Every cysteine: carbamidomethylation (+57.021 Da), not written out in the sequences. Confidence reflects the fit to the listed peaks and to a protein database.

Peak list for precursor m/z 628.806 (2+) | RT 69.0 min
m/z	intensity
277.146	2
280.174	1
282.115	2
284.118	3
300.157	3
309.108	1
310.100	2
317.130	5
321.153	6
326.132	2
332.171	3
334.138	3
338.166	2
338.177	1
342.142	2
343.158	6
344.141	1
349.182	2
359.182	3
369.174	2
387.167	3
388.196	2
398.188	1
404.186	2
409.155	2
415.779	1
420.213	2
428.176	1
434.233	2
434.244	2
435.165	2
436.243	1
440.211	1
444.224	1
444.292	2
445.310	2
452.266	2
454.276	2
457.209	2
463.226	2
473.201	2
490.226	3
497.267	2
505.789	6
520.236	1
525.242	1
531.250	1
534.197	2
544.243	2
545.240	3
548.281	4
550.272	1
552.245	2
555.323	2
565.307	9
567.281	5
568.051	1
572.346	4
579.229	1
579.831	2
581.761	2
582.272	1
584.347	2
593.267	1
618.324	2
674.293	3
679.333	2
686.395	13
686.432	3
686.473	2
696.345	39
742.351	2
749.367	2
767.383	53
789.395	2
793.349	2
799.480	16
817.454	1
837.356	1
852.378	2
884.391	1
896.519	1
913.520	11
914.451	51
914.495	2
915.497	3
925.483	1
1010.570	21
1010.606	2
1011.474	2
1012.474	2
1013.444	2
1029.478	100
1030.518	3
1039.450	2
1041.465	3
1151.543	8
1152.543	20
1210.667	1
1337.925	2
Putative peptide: NIDFAMNLYR (0.99)
Formula: C56H85N15O16S
Theoretical neutral mass: 1255.6019 Da
Matched intensity: 55%
Bonds covered: 6 of 9
Measured neutral mass: 1255.597 Da
Order taken from the database: N1-I2, N7-L8, Y9-R10
Ion assignments:
- 321.153: y(2)-NH3
- 326.132: b(3)-NH3
- 334.138: int(DFA)
- 338.177: y(2)
- 343.158: b(3)
- 434.233: y(3)-NH3
- 473.201: b(4)-NH3
- 490.226: b(4)
- 544.243: b(5)-NH3
- 548.281: y(4)-NH3
- 565.307: y(4)
- 674.293: b(6)-H2O
- 696.345: y(5)
- 767.383: y(6)
- 914.451: y(7)
- 1011.474: y(8)-H2O
- 1012.474: y(8)-H2O iso1
- 1029.478: y(8)

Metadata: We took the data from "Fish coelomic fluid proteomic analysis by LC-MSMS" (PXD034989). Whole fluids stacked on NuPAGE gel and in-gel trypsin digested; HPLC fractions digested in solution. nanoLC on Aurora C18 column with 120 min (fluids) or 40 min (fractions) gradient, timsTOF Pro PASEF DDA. The peptides result from digestion with trypsin. MS used: timsTOF Pro.